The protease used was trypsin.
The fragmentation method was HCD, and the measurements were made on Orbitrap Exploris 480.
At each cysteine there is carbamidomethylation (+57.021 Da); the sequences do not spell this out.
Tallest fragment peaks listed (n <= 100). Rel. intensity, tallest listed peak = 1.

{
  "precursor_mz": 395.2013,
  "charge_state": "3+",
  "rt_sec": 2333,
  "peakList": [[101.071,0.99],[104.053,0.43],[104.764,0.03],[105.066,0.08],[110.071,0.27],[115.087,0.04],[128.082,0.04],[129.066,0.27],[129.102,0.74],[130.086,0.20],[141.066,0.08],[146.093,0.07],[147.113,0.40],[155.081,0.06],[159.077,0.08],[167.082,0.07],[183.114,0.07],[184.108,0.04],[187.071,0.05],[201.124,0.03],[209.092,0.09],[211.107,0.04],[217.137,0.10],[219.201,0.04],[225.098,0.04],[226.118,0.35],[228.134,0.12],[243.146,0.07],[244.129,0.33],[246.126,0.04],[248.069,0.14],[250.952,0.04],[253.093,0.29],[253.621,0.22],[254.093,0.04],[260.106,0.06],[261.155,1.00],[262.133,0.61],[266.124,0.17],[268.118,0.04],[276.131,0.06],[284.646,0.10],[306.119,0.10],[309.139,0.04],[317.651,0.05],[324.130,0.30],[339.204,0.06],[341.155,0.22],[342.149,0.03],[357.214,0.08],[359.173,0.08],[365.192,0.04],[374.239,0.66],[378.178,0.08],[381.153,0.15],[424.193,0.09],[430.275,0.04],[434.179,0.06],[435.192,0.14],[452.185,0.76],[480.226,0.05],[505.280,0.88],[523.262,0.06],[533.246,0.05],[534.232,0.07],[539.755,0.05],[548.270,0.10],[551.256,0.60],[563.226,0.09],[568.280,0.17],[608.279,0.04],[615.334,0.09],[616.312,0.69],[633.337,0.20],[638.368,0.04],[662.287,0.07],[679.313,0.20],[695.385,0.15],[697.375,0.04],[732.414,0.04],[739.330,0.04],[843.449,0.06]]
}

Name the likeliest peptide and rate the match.
#1 ADHQVQMLNK [firm]

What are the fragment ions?
ion	m/z
Q immonium	101.071
M immonium	104.053
H immonium	110.071
y1-H2O	129.102
y1-NH3	130.086
y1	147.113
a2	159.077
b2	187.071
internal DH-CO	225.098
internal QV	228.134
y2-H2O	243.146
y2-NH3	244.129
internal DH	253.093
internal QM	260.106
y2	261.155
internal HQ	266.124
b5 2+	276.131
b3-H2O	306.119
b3	324.130
y3-NH3	357.214
internal VQM	359.173
internal HQV	365.192
y3	374.239
internal DHQ	381.153
a4	424.193
b4-H2O	434.179
b4	452.185
y4	505.280
a5	523.262
b5-H2O	533.246
b5-NH3	534.232
y9-NH3 2+	548.270
b5	551.256
y5-NH3	616.312
y5	633.337
b6-NH3	662.287
b6	679.313

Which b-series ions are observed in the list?
b2, b3, b4, b5 and b6.